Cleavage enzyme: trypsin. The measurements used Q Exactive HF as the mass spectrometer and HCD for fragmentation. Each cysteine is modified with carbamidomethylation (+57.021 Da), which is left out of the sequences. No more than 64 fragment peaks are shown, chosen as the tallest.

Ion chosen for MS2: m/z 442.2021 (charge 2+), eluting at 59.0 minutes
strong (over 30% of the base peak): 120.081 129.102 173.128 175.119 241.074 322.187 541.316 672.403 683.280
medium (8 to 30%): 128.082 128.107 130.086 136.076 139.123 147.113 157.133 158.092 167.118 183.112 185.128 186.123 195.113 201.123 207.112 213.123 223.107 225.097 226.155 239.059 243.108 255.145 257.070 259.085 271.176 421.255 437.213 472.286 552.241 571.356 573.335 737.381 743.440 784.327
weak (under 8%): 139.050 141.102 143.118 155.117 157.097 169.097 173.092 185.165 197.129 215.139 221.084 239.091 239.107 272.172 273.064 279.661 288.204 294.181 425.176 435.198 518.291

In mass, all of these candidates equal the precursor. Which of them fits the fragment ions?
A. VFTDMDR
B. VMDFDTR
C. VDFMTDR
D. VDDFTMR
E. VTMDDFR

(E)
Matching b and y ions: 2 for A, 2 for B, 2 for C, 2 for D and 7 for E.

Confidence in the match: very high
Explained peaks:
175.12  y1
322.19  y2
437.21  y3
552.24  y4
683.28  y5
784.33  y6
201.12  b2
158.09  y1-NH3
183.11  b2-H2O
173.13  a2
120.08  F immonium